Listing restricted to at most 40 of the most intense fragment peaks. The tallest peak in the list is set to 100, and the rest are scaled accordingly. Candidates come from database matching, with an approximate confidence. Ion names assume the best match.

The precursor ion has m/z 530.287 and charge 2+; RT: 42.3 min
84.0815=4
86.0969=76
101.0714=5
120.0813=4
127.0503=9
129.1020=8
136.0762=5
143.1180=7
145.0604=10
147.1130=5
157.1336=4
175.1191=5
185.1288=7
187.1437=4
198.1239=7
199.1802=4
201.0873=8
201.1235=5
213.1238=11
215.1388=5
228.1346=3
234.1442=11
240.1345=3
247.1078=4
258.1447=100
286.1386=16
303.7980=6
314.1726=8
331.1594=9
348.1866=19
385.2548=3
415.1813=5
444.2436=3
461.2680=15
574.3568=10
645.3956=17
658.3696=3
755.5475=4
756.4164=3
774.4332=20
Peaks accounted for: 84.0815 -> imm. K-NH3, 86.0969 -> imm. L/I, 129.1020 -> y1-H2O, 145.0604 -> a1, 147.1130 -> y1, 157.1336 -> int(AL-CO), 185.1288 -> int(AL), 201.0873 -> int(EA), 228.1346 -> int(LN), 234.1442 -> y2, 258.1447 -> a2, 286.1386 -> b2, 314.1726 -> int(LEA), 331.1594 -> y3-NH3, 348.1866 -> y3, 415.1813 -> b3, 444.2436 -> y4-NH3, 461.2680 -> y4, 574.3568 -> y5, 645.3956 -> y6, 756.4164 -> y7-H2O, 774.4332 -> y7
Proposed peptides: {"(cam)-DLEALLNSK": 0.65}
Neutral mass: 1058.559 Da

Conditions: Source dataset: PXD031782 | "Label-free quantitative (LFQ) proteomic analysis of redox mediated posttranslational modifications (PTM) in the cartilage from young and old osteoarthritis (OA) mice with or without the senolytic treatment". The sample derives from Mus musculus. Sample details: strain: C57BL/6; material: knee joint cartilage; health: osteoarthritis (anterior cruciate ligament transection). Digestion of the proteins employed trypsin. Spectrometer: Q Exactive HF.